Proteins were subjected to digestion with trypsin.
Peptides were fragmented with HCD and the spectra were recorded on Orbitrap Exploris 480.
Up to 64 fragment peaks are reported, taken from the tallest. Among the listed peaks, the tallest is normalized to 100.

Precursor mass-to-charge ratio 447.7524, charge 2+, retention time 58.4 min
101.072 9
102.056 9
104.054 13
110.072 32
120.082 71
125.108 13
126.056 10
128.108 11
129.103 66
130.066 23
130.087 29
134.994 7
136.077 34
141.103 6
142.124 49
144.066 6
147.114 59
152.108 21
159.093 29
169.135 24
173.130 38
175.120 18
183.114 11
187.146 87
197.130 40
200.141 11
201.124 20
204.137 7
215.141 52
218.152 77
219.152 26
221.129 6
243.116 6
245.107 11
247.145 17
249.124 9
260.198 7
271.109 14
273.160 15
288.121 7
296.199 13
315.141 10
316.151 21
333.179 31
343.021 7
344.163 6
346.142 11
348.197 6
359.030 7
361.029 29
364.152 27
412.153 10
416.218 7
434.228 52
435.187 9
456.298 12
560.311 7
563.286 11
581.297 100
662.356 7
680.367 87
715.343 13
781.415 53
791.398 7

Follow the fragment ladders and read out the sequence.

For precursor m/z 447.7524 and charge 2+: neutral mass 893.490 Da.

The y series goes from the C-terminus, and its starting value is water plus a proton (19.018):
y1 147.114: +128.096 = K
y2 218.152: +71.038 = A
y3 333.179: +115.027 = D
y4 434.228: +101.049 = T
y5 581.297: +147.069 = F
y6 680.367: +99.070 = V
y7 781.415: +101.048 = T
The last y ion falls 113.08 short of MH+, which corresponds to L/I

Answer: the peptide is LTVFTDAK, with calculated mass 893.486 Da. The steps do not tell L from I, so the letters chosen there are not shown by the ladders.

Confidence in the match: high, 99%
Fragment matches:
Imm-F	120.082
y1-18	129.103
y1-17	130.087
y1	147.114
a2	187.146
b2-18	197.130
y2-18	200.141
y2-17	201.124
b2	215.141
y2	218.152
int(VF-28)	219.152
int(FT-28)	221.129
int(VF)	247.145
int(FT)	249.124
int(TDA)	288.121
b3-18	296.199
y3-17	316.151
y3	333.179
int(FTD-18)	346.142
int(TVF)	348.197
int(FTD)	364.152
y4-18	416.218
y4	434.228
int(FTDA)	435.187
y5-18	563.286
y5	581.297
y6-18	662.356
y6	680.367
y7	781.415